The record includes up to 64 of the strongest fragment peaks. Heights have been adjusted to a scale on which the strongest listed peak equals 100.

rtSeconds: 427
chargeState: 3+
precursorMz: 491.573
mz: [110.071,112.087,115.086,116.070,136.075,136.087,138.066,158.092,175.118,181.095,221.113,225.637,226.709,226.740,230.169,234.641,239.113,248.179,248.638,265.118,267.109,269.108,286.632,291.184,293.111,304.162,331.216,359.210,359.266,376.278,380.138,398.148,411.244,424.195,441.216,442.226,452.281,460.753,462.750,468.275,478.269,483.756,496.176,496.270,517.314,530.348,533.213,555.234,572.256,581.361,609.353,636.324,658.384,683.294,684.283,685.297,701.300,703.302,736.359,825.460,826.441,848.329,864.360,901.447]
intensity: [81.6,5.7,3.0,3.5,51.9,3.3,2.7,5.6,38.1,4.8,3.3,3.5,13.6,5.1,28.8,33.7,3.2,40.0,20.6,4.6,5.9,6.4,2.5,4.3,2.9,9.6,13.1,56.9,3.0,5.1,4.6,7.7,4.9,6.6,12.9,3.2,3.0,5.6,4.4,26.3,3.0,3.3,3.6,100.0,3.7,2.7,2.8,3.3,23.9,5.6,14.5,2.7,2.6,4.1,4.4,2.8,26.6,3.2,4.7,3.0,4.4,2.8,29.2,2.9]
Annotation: y1 +R (175.118), y2 +E (304.162), y3 +H (441.216), y3++ (221.113), y4 +M (572.256), y4++ (286.632), y5 +E (701.300), y6 +Y (864.360), b1 +(+229.16)-E (359.210), b2 +H (496.270), b2++ (248.638), b3 +I (609.353), y1-NH3 (158.092), y3-NH3 (424.195), y4-NH3 (555.234), y5-H2O (683.294), b5-H2O++ (442.226), a1 (331.216), a2 (468.275), a3 (581.361), internal HE-CO (239.113), internal YE-CO (265.118), internal HE (267.109), internal MH (269.108), internal YE (293.111), internal EMH-H2O (380.138), internal EMH (398.148), imm(H) (110.071), imm(R-NH3) (112.087), imm(Y) (136.075), tag ion (230.169)
Match: (+229.16)-EHIYEMHER, probability 0.99
Mods: a TMT 6/10/11-plex tag on the N-terminus
Molecular formula: C61[13C]4H98N17[15N]O19S
Monoisotopic mass: 1471.7081 Da
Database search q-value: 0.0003
Species: Arabidopsis thaliana

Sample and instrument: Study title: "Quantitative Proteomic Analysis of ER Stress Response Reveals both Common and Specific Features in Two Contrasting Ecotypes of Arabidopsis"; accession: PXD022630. The specimen is from Arabidopsis thaliana. Experimental condition: material: whole seedlings. For digestion, trypsin was used. Instrument = Q Exactive; fragmentation = HCD.